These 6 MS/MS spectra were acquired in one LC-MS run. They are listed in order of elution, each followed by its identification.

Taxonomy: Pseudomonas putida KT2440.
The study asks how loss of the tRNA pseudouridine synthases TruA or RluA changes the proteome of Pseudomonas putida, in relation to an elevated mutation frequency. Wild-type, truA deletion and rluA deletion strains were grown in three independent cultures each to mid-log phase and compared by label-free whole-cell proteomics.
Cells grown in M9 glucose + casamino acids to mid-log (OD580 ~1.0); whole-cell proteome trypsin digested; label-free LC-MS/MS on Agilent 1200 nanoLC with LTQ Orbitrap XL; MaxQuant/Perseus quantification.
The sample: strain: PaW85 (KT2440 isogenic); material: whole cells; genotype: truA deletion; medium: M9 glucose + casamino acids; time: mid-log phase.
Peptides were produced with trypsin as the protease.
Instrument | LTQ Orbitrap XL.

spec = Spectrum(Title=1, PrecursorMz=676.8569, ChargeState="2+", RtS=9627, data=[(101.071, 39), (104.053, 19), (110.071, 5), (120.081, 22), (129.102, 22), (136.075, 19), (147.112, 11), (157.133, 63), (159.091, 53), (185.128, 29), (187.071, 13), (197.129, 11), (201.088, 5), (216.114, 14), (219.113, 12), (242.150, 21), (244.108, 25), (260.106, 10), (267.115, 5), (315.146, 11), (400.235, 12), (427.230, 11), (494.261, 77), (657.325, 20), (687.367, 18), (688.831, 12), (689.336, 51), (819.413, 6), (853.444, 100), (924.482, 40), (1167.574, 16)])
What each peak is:
147.112 → y1 +K
494.261 → y4 +PSY
657.325 → y5 +Y
853.444 → y7 +PV
427.230 → y7++
924.482 → y8 +A
1167.574 → y10 +GW
185.128 → b2 +AL
242.150 → b3 +G
129.102 → y1-H2O
157.133 → a2
197.129 → int. PV
216.114 → int. GW-CO
244.108 → int. GW
315.146 → int. GWA
136.075 → Y immonium
159.091 → W immonium
Putative IDs: {"ALGWAPVYPSYK via the M+1 peak": 0.99}
Elemental formula: C67H94N14O16
Share of listed intensity explained: 71%
Protein's organism: Pseudomonas putida

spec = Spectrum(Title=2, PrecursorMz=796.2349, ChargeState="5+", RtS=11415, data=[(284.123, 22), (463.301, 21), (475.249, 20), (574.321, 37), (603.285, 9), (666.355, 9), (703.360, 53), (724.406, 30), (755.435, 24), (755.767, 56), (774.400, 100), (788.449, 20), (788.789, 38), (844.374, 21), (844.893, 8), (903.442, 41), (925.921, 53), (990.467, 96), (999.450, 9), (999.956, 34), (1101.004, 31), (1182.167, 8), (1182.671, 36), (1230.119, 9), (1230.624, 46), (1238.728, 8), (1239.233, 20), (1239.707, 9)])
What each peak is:
475.249 → y4
574.321 → y5 +V
703.360 → y6 +E
774.400 → y7 +A
903.442 → y8 +E
990.467 → y9 +S
463.301 → b4
755.435 → b21+++
1182.167 → b22++ +V
788.449 → b22+++
1238.728 → b23++ +I
284.123 → int. GPE
755.767 → b21+++ 13C
788.789 → b22+++ 13C
1182.671 → b22++ 13C
1239.233 → b23++ 13C
Putative IDs: {"LVLHPVAEPLISHEKPATLAFVIGPEGGLSEAEVEQAK via the M+1 peak": 0.90}
Elemental formula: C181H291N45O55
Share of listed intensity explained: 69%
Protein's organism: Pseudomonas putida

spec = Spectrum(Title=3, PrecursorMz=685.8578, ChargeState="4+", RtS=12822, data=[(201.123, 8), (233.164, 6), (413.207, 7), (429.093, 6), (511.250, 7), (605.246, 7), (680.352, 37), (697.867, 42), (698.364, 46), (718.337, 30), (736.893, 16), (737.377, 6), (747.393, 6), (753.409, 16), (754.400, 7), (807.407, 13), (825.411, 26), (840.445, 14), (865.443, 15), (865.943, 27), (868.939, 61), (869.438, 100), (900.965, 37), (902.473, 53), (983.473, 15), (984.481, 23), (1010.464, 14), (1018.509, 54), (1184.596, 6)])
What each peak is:
1018.509 → y9
680.352 → y12++ +DLL
736.893 → y13++ +I
865.443 → y15++ +EQ
900.965 → y16++ +A
825.411 → b8
413.207 → b8++
511.250 → b5-H2O
865.943 → y15++ 13C
Putative IDs: {"EAKAEPQALAEQIDLLGGMLQDNRK via the M+2 peak": 0.90}
Elemental formula: C116H196N34O40S
Share of listed intensity explained: 32%
Protein's organism: Pseudomonas putida

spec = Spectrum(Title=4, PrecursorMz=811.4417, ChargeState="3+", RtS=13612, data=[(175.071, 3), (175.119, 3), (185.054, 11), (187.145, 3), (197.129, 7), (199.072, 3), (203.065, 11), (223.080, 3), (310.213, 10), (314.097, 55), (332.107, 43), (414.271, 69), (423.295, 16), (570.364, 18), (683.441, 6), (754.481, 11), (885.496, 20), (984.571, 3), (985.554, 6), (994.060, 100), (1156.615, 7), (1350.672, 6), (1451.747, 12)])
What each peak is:
175.119 → y1 +R
885.496 → y8
984.571 → y9 +V
1156.615 → y11 +GD
1350.672 → y13 +GH
1451.747 → y14 +T
994.060 → y19++
203.065 → b2 +DS
332.107 → b3 +E
985.554 → y19-NH3++
185.054 → b2-H2O
314.097 → b3-H2O
175.071 → a2
197.129 → int. PV
310.213 → int. LPV
423.295 → int. LPVL
Putative IDs: {"DSELPVLLITGHGDVPLAVQAMR via the M+1 peak": 0.90}
Elemental formula: C107H179N29O33S
Share of listed intensity explained: 73%
Protein's organism: Pseudomonas putida

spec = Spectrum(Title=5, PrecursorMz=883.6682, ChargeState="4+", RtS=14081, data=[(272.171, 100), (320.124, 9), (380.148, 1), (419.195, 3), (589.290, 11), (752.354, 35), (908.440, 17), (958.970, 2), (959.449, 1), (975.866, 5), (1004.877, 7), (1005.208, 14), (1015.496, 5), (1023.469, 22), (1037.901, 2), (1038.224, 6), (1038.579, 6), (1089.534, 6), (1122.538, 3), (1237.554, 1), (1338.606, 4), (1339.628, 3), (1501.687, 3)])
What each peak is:
272.171 → y2 +PR
589.290 → y5 +TTD
752.354 → y6 +Y
908.440 → y8 +GV
1023.469 → y9 +D
1122.538 → y10 +V
1237.554 → y11 +D
1338.606 → y12 +T
1501.687 → y13 +Y
958.970 → b20++
1015.496 → b21++ +I
Putative IDs: {"GGSDTTGVALAAALKADEC(+57.02)QIYTDVDGVYTTDPR via the M+1 peak": 0.85, "anything else": 0.15}
Elemental formula: C149H236N40O57S
Share of listed intensity explained: 76%
Protein's organism: Pseudomonas putida

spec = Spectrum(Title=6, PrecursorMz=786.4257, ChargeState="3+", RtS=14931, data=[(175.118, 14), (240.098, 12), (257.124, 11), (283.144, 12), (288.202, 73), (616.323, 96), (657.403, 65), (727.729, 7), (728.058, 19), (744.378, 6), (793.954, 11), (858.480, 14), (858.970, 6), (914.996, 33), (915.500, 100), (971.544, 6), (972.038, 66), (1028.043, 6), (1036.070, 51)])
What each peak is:
175.118 → y1 +R
288.202 → y2 +L
793.954 → y13++
858.480 → y14++ +E
915.500 → y15++ +N
972.038 → y16++ +L
1036.070 → y17++ +Q
257.124 → int. QQ
Putative IDs: {"SAQQLNEQLLGLLRDQFN(+0.98)LR": 0.85, "anything else": 0.15}
Elemental formula: C102H169N31O33
Share of listed intensity explained: 56%
Protein's organism: Pseudomonas putida